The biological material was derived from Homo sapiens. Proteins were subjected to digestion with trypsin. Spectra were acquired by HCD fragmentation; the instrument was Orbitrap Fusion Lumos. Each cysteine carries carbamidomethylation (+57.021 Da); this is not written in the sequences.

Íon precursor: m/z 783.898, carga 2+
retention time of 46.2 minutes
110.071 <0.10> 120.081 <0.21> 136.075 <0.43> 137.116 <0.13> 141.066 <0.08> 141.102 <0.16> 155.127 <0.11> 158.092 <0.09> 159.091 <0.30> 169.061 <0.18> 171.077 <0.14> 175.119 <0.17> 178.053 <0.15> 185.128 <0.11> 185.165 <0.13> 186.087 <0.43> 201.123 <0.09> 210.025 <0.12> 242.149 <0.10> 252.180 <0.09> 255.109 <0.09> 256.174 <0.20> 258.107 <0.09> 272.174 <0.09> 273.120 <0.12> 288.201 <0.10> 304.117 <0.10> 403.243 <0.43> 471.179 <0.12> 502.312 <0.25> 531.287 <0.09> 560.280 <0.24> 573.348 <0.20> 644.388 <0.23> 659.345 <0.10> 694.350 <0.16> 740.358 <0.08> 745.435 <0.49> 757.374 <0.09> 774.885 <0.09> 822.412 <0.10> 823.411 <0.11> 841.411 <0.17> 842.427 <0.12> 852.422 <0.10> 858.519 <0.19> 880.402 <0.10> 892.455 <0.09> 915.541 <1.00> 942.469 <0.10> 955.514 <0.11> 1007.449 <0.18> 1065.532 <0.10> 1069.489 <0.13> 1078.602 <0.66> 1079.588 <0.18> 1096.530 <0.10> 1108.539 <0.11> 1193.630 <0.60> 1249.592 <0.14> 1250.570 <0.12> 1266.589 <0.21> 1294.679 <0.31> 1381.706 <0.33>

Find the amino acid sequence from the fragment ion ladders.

The precursor sits at m/z 783.898 with charge 2+, so the neutral mass is 1565.781 Da.

Starting from water plus a proton (19.018), the y series reads from the C-terminus:
y1 155.127: +136.109 = K(+8.01)
y2 256.174: +101.047 = T
y3 403.243: +147.069 = F
y4 502.312: +99.069 = V
y5 573.348: +71.036 = A
y6 644.388: +71.040 = A
y7 745.435: +101.047 = T
y8 858.519: +113.084 = L/I
y9 915.541: +57.022 = G
y10 1078.602: +163.061 = Y
y11 1193.630: +115.028 = D
y12 1294.679: +101.049 = T
y13 1381.706: +87.027 = S
MH+ - last y ion: 185.08 = a gap (could be A + N, or G + Q, in either order)

b series (read from the N-terminus; start 1.007, a proton):
b2 186.087: +185.080 = a gap (could be A + N, or G + Q, in either order)
b3 273.120: +87.033 = S

Result: [gap 185.080]STDYGLTAAVFTK(+8.01), incomplete where a mass is shown. L stands for leucine or isoleucine, which have the same mass.

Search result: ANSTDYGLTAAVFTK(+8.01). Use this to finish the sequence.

185.080 = AN (calculated 185.080)
The peptide's calculated mass is 1565.782 Da.

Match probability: 99%
Fragment matches:
imm(F) 120.081
imm(Y) 136.075
y1-H2O 137.116
y1 155.127
a2 158.092
b2-NH3 169.061
b2 186.087
int AAV 242.149
b3-H2O 255.109
y2 256.174
b3 273.120
int STD 304.117
y3 403.243
b5-H2O 471.179
y4 502.312
y10-NH3++ 531.287
y5 573.348
y6 644.388
y7 745.435
y8 858.519
y9 915.541
y10 1078.602
y11 1193.630
y12 1294.679
y13 1381.706